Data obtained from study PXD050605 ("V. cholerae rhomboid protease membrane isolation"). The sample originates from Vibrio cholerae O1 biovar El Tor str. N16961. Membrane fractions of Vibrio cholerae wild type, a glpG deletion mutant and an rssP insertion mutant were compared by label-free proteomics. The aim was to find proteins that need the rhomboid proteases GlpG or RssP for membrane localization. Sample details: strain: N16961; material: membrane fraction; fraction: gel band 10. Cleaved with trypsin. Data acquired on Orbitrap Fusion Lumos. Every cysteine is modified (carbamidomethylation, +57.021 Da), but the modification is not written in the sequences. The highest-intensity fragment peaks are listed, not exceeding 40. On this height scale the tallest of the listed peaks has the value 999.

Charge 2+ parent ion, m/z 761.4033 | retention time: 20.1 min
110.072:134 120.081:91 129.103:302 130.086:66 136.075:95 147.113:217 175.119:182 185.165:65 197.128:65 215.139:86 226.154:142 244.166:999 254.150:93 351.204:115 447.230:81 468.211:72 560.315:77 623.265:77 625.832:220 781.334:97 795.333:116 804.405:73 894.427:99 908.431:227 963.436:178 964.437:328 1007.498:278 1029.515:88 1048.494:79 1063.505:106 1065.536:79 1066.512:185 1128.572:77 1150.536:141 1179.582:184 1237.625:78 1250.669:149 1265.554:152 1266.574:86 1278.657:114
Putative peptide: ASLPDCHITALVPK (0.90)
PTMs: only the fixed ones | Theoretical neutral mass: 1520.8021 Da | Share of listed intensity explained: 56% | Bonds covered: 7 of 13 | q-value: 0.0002 | Source protein: ADP-heptose--LPS heptosyltransferase II, putative (VC_0223, Q9KVC3) | Protein positions: 27-40 | Taxon: Vibrio cholerae
Fragment assignments: y1 147.113, y2 244.166, y11 1250.669, y11²⁺ 625.832, b7 781.334, b8 894.427, b10 1066.512, b11 1179.582, b12 1278.657, y1-H2O 129.103, y1-NH3 130.086, y2-H2O 226.154, b3-H2O 254.150, b4-H2O 351.204, b10-H2O 1048.494, int VP 197.128, int IT 215.139, int PDCHI 623.265, immonium H 110.072